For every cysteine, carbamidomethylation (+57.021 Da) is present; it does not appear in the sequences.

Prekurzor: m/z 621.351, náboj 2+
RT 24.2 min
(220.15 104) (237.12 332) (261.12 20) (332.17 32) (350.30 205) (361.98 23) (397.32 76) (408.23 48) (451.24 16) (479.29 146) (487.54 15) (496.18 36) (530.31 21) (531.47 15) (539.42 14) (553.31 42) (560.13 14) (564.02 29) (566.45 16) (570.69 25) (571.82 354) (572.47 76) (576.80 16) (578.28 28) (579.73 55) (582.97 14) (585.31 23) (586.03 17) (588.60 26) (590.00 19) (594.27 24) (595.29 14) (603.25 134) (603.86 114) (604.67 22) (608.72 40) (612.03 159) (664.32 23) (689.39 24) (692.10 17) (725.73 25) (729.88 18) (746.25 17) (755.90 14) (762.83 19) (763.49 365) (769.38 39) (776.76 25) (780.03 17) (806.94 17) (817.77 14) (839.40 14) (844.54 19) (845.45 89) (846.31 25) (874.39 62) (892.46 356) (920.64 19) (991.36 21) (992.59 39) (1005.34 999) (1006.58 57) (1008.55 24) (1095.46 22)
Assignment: VHLEPIGVYSK - 0.99
Mods: none; Monoisotopic mass: 1240.6816 Da; Intensity explained: 73%; Source protein: Lipoprotein (lp_2350, F9UQQ2); Residues: 108-118; Observed mass: 1240.687 Da
Assigned peaks: 220.15: b2-NH3, 237.12: b2, 332.17: b3-H2O, 350.30: b3, 397.32: y3, 479.29: b4, 496.18: y4, 553.31: y5, 571.82: y10^2+, 612.03: parent-H2O^2+, 689.39: b6, 763.49: y7, 845.45: b8, 846.31: b8 isotope, 874.39: y8-H2O, 892.46: y8, 1005.34: y9, 1008.55: b9, 1095.46: b10

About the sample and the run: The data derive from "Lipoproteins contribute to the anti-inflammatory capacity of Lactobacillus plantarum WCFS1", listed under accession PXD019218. The sample analysed here came from Lactiplantibacillus plantarum WCFS1. Lactobacillus plantarum WCFS1 wild type and its lgt (prolipoprotein diacylglyceryl transferase) deletion mutant were compared by proteomics of culture supernatant proteins. The aim was to see how loss of lipoprotein acylation changes the secreted proteins, including release of lipoproteins. Conditions of this sample: strain: WCFS1; material: culture supernatant proteins; medium: chemically defined medium; extract: TCA precipitation, SDS-PAGE gel slices; genotype: lgt deletion mutant; fraction: gel slice 5. Peptides were generated by digestion with trypsin. Instrument used: LTQ Orbitrap. Fragmentation used: CID. Fragment masses are of low resolution, good to about 0.5 m/z.